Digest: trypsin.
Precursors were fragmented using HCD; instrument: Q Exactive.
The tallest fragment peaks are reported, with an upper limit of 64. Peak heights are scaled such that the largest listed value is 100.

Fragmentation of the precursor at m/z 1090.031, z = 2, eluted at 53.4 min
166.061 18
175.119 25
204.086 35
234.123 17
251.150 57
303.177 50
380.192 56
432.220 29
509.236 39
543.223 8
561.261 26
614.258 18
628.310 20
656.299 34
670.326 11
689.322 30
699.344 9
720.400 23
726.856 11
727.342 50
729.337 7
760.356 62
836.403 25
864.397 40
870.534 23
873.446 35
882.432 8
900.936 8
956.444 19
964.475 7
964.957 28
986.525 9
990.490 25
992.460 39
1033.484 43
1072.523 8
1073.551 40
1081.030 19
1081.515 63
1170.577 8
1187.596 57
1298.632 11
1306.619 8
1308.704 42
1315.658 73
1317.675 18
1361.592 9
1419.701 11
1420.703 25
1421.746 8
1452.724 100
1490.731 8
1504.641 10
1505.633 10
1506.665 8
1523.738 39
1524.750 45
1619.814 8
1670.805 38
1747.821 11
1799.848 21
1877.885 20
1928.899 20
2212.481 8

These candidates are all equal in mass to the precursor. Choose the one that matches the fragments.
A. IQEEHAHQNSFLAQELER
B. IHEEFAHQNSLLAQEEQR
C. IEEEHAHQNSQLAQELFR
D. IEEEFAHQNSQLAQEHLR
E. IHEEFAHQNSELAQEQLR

Select B (IHEEFAHQNSLLAQEEQR). b and y ion matches: 2 for A, 30 for B, 2 for C, 2 for D and 20 for E.

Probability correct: 99%
Assigned peaks: y1 = 175.119, b2 = 251.150, y2 = 303.177, b3 = 380.192, y3 = 432.220, b4 = 509.236, y4 = 561.261, a5 = 628.310, b5 = 656.299, y5 = 689.322, a6 = 699.344, y12 2+ = 726.856, b6 = 727.342, y6 = 760.356, a7 = 836.403, b7 = 864.397, y7 = 873.446, y16-NH3 2+ = 956.444, y16 2+ = 964.957, y8 = 986.525, b8 = 992.460, y17 2+ = 1033.484, y9 = 1073.551, prec-H2O 2+ = 1081.030, prec-NH3 2+ = 1081.515, y10-NH3 = 1170.577, y10 = 1187.596, y11-NH3 = 1298.632, b11 = 1306.619, y11 = 1315.658, b12 = 1419.701, y12 = 1452.724, b13 = 1490.731, y13 = 1523.738, y13 M+1 = 1524.750, y14 = 1670.805, b15 = 1747.821, y15 = 1799.848, y16 = 1928.899